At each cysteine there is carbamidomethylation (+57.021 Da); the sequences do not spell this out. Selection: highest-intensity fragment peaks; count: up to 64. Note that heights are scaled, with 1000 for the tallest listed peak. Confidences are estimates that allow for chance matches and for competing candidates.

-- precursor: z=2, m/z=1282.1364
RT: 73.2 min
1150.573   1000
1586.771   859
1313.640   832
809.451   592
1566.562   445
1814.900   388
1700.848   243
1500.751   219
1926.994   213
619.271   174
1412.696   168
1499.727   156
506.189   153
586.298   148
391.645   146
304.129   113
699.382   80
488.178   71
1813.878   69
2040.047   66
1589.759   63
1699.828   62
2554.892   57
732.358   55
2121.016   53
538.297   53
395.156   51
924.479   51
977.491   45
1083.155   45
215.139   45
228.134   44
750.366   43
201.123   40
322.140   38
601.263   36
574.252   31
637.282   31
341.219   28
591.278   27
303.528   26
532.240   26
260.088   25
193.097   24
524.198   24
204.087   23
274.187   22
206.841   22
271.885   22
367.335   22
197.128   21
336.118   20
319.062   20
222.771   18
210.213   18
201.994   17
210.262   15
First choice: SDGYTILNISSVYPEDTGIYTVR
Assignment confidence: 99%
Modified residues: none | Calculated mass: 2562.2490 Da | Mass error: +3.6 ppm | Matched intensity: 67% | Cleavages seen: 13 of 22 | Observed mass: 2562.258 Da
Assigned peaks:
1150.57: y(10)
1586.77: y(14)
1313.64: y(11)
809.45: y(7)
1926.99: y(17)
619.27: b(6)-H2O
1412.70: y(12)
1499.73: y(13)
506.19: b(5)-H2O
304.13: internal GYT-H2O
1813.88: y(16)
2040.05: y(18)
732.36: b(7)-H2O
538.30: y(4)
924.48: y(8)
977.49: b(9)
215.14: internal TI
228.13: internal LN
750.37: b(7)
201.12: internal IS
322.14: internal GYT
637.28: b(6)
341.22: internal ILN
260.09: b(3)
524.20: b(5)
274.19: y(2)
197.13: internal TI-H2O
336.12: internal DGY

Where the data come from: The sample was prepared from Schistosoma mansoni. The sample: material: esophageal fragment; time: adult, 45 days after mouse infection. The peptides come from proteins digested with trypsin.